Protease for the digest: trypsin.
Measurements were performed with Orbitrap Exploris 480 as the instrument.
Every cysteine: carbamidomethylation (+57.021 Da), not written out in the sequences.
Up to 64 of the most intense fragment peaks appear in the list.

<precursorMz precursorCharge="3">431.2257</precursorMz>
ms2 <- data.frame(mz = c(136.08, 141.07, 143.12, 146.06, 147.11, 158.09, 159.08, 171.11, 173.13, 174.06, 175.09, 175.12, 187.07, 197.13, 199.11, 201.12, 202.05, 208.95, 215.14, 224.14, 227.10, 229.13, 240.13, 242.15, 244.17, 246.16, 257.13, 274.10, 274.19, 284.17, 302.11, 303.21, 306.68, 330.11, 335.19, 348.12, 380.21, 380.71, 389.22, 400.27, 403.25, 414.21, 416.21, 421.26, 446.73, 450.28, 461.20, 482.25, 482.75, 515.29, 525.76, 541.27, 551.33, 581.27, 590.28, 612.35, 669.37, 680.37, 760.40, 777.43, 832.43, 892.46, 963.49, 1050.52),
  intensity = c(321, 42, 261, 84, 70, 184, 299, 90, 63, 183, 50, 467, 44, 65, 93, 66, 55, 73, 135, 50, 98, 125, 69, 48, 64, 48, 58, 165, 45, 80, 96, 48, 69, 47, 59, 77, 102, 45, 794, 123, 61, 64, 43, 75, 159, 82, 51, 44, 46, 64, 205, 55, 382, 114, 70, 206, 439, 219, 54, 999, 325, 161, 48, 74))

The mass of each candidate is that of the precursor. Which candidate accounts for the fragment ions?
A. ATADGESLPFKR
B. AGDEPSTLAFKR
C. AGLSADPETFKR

C
Matches (b and y ions) = 3 for A, 3 for B and 14 for C.

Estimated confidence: 0.99
What each peak is: 141.07 (int. SA-H2O), 143.12 (int. GL-CO), 158.09 (y1-NH3+), 159.08 (int. SA), 171.11 (int. GL), 173.13 (int. LS-CO), 175.12 (y1+), 187.07 (int. AD), 199.11 (int. PE-CO), 201.12 (int. LS), 224.14 (b3-H2O+), 227.10 (int. PE), 242.15 (b3+), 274.10 (int. SAD), 303.21 (y2+), 380.21 (y6-H2O++), 389.22 (y6++), 446.73 (y7++), 450.28 (y3+), 482.25 (y8++), 482.75 (y8++ isotope), 525.76 (y9++), 551.33 (y4+), 680.37 (y5+), 760.40 (y6-NH3+), 777.43 (y6+), 892.46 (y7+), 963.49 (y8+), 1050.52 (y9+)